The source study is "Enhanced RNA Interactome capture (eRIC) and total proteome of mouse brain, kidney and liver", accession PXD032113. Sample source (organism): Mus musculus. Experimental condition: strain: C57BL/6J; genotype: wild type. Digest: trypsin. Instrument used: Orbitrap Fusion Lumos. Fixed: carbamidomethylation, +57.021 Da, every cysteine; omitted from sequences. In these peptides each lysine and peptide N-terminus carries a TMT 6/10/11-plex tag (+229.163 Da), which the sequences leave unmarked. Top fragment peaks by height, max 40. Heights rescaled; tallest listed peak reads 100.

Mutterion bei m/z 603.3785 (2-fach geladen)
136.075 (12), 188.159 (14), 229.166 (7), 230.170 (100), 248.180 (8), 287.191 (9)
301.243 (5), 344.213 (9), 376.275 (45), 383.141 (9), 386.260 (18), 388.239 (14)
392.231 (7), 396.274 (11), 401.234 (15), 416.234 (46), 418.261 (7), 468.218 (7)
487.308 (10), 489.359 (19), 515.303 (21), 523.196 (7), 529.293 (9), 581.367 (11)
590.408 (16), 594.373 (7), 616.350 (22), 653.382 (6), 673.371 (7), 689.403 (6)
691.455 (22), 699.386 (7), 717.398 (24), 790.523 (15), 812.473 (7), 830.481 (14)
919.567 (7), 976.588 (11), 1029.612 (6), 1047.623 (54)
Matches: {"GEVTTLK": "very high"}
Modifications: only the fixed ones
Calculated monoisotopic mass: 1204.7433 Da
Mass error: -0.7 ppm
Backbone bonds with an ion: 6 of 6
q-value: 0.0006
Protein: Dihydropyrimidinase (Dpys, Q9EQF5)
Organism: Mus musculus
Labelled peaks:
y1: 376.275
y2: 489.359
y3: 590.408
y4: 691.455
y5: 790.523
y6: 919.567
b1: 287.191
b2: 416.234
b3: 515.303
b4: 616.350
b5: 717.398
b6: 830.481
b5-H2O: 699.386
b6-H2O: 812.473
a2: 388.239
a3: 487.308
a5: 689.403
prec-H2O++: 594.373
whole tag: 230.170